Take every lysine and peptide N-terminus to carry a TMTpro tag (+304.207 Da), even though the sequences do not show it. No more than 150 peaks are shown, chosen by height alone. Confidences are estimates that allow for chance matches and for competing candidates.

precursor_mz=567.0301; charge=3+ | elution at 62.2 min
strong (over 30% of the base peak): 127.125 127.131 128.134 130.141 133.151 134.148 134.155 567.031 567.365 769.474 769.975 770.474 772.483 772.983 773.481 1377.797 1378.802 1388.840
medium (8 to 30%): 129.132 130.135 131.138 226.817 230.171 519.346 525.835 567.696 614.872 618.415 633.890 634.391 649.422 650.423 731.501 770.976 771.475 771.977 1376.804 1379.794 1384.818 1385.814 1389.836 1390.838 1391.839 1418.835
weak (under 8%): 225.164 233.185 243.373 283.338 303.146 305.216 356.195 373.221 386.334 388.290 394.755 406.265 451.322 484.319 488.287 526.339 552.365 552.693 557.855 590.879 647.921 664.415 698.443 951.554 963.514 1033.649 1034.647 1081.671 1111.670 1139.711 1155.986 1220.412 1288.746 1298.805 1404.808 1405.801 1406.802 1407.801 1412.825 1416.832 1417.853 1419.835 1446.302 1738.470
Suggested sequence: TLVLYRPTK
Est. probability: 0.99
Other candidates: none
PTMs: only the fixed ones
Molecular formula: C67[13C]14H137N15[15N]4O19
Monoisotopic mass: 1698.0689 Da
Intensity explained: 52%
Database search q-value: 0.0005
Order not fixed by the main ion series: Y5-R6
Peak labels: 567.365 is parent+++ 13C, 134.155 is reporter, 134.148 is reporter, 133.151 is reporter, 127.125 is reporter, 127.131 is reporter, 130.141 is reporter, 567.031 is parent+++, 128.134 is reporter, 649.422 is y3, 567.696 is parent+++ 13C2, 129.132 is reporter, 618.415 is b3, 130.135 is reporter, 525.835 is b6++, 519.346 is b2, 731.501 is b4, 650.423 is y3 13C, 131.138 is reporter, 526.339 is b6++ 13C, 406.265 is b1, 305.216 is cleaved tag, 552.365 is y2, 451.322 is y1, 394.755 is y4-NH3++, 1033.649 is b6-NH3, 1081.671 is y6, 951.554 is y5-NH3, 1034.647 is b6-NH3 13C, 590.879 is y7++

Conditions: Digested with trypsin. Run on Orbitrap Fusion Lumos.